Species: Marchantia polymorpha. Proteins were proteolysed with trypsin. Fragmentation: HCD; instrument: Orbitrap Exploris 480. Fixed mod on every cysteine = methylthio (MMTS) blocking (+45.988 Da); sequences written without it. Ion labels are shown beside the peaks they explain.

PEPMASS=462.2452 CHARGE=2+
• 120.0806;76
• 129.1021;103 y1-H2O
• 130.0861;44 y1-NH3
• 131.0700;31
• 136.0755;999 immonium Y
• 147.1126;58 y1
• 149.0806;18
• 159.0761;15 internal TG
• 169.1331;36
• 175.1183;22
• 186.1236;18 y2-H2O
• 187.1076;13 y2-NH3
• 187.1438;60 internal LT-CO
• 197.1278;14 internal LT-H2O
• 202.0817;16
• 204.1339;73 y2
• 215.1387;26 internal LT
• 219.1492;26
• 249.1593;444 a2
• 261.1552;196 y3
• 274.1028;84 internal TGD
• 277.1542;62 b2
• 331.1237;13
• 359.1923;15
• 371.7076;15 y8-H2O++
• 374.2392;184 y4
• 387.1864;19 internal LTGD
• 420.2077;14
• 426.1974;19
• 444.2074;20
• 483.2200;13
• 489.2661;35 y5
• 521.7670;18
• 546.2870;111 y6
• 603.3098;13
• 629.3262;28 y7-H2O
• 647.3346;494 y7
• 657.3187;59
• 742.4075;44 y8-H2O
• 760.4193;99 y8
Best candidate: YLTGDLGGK (near certain)
Formula: C41H66N10O14
Precursor error: -0.2 ppm
Bond coverage: 8 of 8
Residues whose order the peaks leave open: none